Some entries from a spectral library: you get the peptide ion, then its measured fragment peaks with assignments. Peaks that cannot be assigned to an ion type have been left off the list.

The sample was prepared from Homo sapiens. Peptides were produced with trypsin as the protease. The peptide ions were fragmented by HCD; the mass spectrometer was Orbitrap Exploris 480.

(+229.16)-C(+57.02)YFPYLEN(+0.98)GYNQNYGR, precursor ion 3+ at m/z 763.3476
120.081 77 imm. F
133.043 12 imm. C(cam)
136.075 46 imm. Y
175.119 16 y1
230.170 81 cleaved tag
232.141 11 y2
390.200 27 b1
395.206 11 y3
509.249 11 y4
525.266 9 a2
553.264 58 b2
637.305 9 y5
672.340 18 a3
700.331 100 b3
751.347 18 y6
797.385 9 b4
932.448 13 a5
960.454 38 b5
971.433 30 y8
1086.470 17 y9
1215.518 17 y10
ID confidence: 0.99

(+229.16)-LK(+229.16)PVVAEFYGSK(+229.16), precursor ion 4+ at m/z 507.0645
120.081 100 imm. F
136.076 93 imm. Y
223.153 7 y2-H2O++
230.170 38 cleaved tag
350.762 11 b2++
376.275 39 y1
448.820 32 b4++
463.309 27 y2
498.354 38 b5++
502.320 13 y3-H2O
520.327 76 y3
533.871 49 b6++
598.392 88 b7++
671.934 10 b8++
683.392 16 y4
ID confidence: 0.99

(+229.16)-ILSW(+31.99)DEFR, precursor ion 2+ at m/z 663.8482
112.087 10 imm. R-NH3
120.081 88 imm. F
158.093 17 y1-NH3
175.119 45 y1
230.170 100 cleaved tag
305.161 11 y2-NH3
315.260 20 a1
322.187 46 y2
343.255 28 b1
451.230 32 y3
456.340 16 b2
543.364 8 b3
761.431 6 b4
767.296 22 y5-NH3
871.348 9 y6
876.467 38 b5
977.513 8 a6
984.445 24 y7
1005.507 20 b6
ID confidence: 0.90

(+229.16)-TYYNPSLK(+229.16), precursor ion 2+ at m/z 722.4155
230.170 100 cleaved tag
303.225 11 a1
331.218 28 b1
376.276 50 y1
489.359 25 y2
494.282 26 b2
657.349 21 b3
673.442 47 y4
771.389 33 b4
787.489 15 y5
950.550 19 y6
955.475 11 b6
1113.614 10 y7
ID confidence: 0.99